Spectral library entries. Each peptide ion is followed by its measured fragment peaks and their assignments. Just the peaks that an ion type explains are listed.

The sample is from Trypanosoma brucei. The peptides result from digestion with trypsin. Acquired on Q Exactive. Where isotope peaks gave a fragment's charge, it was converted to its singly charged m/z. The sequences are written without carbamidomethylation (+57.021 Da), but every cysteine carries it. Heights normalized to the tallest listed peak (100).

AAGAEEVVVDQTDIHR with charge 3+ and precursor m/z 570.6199
101.071	13	immonium Q
102.056	9	immonium E
110.072	4	immonium H
115.087	66	a_2
129.066	20	int. AG
143.082	45	b_2
171.149	14	int. VV-CO
173.092	3	int. AE-CO
175.119	22	y_1
187.108	3	int. VD-CO
199.144	10	int. VV
200.103	33	b_3
201.088	9	int. AE
201.123	8	int. EV-CO
215.103	2	int. VD
216.098	4	int. DQ-CO
229.118	8	int. EV
231.097	3	int. EE-CO
241.081	5	int. EE-H2O
243.146	8	a_4
244.093	4	int. DQ
258.109	11	int. GAE
259.092	21	int. EE
271.140	4	b_4
312.182	13	y_2
328.186	5	int. EVV
329.145	4	int. AGAE
330.129	7	int. AEE
340.149	11	int. EEV-H2O
358.159	17	int. EEV
376.195	2	y_6-H2O 2+
385.202	3	y_6 2+
387.151	18	int. GAEE
400.181	2	b_5
425.262	20	y_3
429.195	3	int. AEEV
457.231	4	int. EEVV
483.245	2	y_8-H2O 2+
529.223	2	b_6
540.289	18	y_4
628.288	4	b_7
641.337	22	y_5
646.834	2	y_11-H2O 2+
647.325	2	y_11-NH3 2+
727.362	3	b_8
751.380	2	y_6-H2O
752.367	18	y_6-NH3
769.395	37	y_6
866.418	6	y_7-H2O
867.398	9	y_7-NH3
884.422	92	y_7
965.484	4	y_8-H2O
966.473	5	y_8-NH3
983.491	100	y_8
1064.544	2	y_9-H2O
1065.531	3	y_9-NH3
1082.559	83	y_9
1181.631	23	y_10
1310.668	6	y_11
1421.690	3	y_12-H2O
1439.708	5	y_12
1567.777	9	y_14
Est. probability: 99%

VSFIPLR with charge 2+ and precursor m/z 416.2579
112.088	3	immonium R-NH3
120.081	100	immonium F
158.093	4	y_1-NH3
159.113	31	a_2
169.098	3	b_2-H2O
175.119	36	y_1
183.149	7	int. IP-CO
187.108	19	b_2
207.113	8	int. SF-CO
211.144	7	int. IP
233.165	20	int. FI-CO
235.109	6	int. SF
261.160	3	int. FI
271.176	2	y_2-NH3
288.203	3	y_2
316.166	19	b_3-H2O
334.176	3	b_3
367.245	2	y_3-H2O
368.230	24	y_3-NH3
385.257	94	y_3
498.342	29	y_4
645.409	91	y_5
714.427	9	y_6-H2O
732.441	100	y_6
Est. probability: 99%

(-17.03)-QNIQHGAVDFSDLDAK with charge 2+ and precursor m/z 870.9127
101.072	18	immonium Q
110.072	67	immonium H
120.081	31	immonium F
129.103	68	y_1-H2O
130.087	36	y_1-NH3
147.113	53	y_1
195.088	10	int. HG
200.139	17	y_2-H2O
201.124	50	y_2-NH3
218.150	100	y_2
228.134	10	int. NI
229.118	46	int. DL
235.107	5	int. FS
242.150	5	int. IQ
311.172	32	a_3
333.177	36	y_3
339.166	25	b_3
344.146	5	int. DLD
356.191	6	int. NIQ
446.261	52	y_4
561.285	12	y_5
576.289	40	a_5
586.269	5	b_5-H2O
604.284	52	b_5
648.317	14	y_6
661.304	40	b_6
692.836	7	y_13-H2O 2+
732.334	44	b_7
749.361	4	y_14-H2O 2+
795.391	34	y_7
831.411	45	b_8
862.396	21	prec-NH3 2+
910.413	24	y_8
929.411	5	b_9-NH3
946.433	50	b_9
1009.479	17	y_9
1076.476	6	b_10-NH3
1093.504	14	b_10
1137.546	97	y_11
1163.509	28	b_11-NH3
1274.603	69	y_12
1295.565	52	b_12
1506.663	4	b_14-NH3
1523.677	30	b_14
Est. probability: 99%

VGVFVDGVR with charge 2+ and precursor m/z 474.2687
112.087	2	immonium R-NH3
120.081	54	immonium F
129.103	24	a_2
157.098	22	b_2
158.092	6	y_1-NH3
175.119	29	y_1
219.150	17	int. VF-CO
247.146	7	int. VF
256.166	15	b_3
304.166	5	int. GVF
331.209	62	y_3
375.241	4	a_4
403.236	3	b_4
429.210	3	y_4-NH3
446.237	25	y_4
545.306	52	y_5
675.349	2	y_6-NH3
692.374	100	y_6
791.443	14	y_7
848.464	56	y_8
Est. probability: 99%